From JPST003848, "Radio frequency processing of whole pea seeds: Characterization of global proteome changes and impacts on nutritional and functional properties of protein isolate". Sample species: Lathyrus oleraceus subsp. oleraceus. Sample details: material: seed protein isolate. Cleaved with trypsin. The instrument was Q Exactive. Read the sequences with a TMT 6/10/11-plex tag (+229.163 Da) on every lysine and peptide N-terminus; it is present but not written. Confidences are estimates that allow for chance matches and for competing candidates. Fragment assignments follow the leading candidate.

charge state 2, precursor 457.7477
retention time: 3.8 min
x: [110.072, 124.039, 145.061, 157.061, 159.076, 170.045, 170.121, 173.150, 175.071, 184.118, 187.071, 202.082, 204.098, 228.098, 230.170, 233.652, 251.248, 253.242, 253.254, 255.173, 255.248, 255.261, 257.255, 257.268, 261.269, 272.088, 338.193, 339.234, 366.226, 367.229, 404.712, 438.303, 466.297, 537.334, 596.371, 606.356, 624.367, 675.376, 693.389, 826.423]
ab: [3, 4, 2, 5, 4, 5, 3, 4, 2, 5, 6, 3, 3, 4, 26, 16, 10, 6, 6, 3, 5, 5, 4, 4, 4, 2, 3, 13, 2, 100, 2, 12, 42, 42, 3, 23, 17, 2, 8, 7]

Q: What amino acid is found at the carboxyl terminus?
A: A, alanine.

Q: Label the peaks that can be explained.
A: y2 +NA 204.098, b1 +H 367.229, b2 +V 466.297, b3 +A 537.334, b4 +S 624.367, y2-NH3 187.071, b4-H2O 606.356, b5-H2O 693.389, b6-NH3^2 404.712, a1 339.234, a2 438.303, a4 596.371, internal-SS-H2O 157.061, internal-AS 159.076, internal-SS 175.071, internal-SN 202.082, imm(H) 110.072, whole tag 230.170

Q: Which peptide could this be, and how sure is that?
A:
1. HVASSNA | good